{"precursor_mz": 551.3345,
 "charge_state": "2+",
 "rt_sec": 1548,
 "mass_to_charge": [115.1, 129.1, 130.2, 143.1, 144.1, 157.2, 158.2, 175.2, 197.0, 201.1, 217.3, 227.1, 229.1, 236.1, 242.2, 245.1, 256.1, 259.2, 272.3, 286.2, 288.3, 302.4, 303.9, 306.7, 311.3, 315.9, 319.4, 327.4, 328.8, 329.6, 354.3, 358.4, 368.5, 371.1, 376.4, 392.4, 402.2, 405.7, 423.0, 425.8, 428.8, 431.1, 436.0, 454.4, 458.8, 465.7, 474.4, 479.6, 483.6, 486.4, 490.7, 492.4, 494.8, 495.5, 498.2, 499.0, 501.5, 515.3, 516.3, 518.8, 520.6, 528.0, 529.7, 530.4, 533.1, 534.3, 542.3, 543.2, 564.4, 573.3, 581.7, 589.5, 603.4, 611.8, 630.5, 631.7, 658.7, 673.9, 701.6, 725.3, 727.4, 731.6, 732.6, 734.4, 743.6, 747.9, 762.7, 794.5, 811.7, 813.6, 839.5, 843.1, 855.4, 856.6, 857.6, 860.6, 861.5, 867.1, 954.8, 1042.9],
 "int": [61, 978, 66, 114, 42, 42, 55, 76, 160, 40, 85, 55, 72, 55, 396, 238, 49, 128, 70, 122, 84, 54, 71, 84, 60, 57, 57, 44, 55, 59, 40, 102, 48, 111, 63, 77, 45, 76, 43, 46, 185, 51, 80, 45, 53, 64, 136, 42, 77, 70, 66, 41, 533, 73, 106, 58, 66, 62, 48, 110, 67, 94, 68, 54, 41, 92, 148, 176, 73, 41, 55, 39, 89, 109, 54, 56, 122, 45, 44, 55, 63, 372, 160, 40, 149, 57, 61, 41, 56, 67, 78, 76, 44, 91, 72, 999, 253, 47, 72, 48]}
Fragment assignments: 157.2 y1-H2O | 175.2 y1 | 242.2 b2 | 288.3 y2 | 354.3 b3-NH3 | 371.1 b3 | 454.4 b4-H2O | 494.8 y8²⁺ | 542.3 prec-H2O²⁺ | 543.2 prec-NH3²⁺ | 573.3 b5 | 630.5 y5 | 731.6 y6 | 732.6 y6 M+1 | 860.6 y7 | 861.5 y7 M+1
Peptide candidates:
1. LKETTQILR: secure, 99%
PTMs: none
Chemical formula: C48H88N14O15
Theoretical neutral mass: 1100.6554 Da
Explained intensity: 34%
Bond coverage: 7 of 8
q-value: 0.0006
Organism: Methylorubrum extorquens
Stretches of unproven order: Q6-I7

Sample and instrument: Taxon: Methylorubrum extorquens PA1. Recorded for this sample: strain: PA1; material: bacterial cells. Cleaved with trypsin. The peptide ions were fragmented by HCD; the mass spectrometer was Orbitrap Fusion. Fragments were measured at unit resolution, so match them within 0.5 m/z.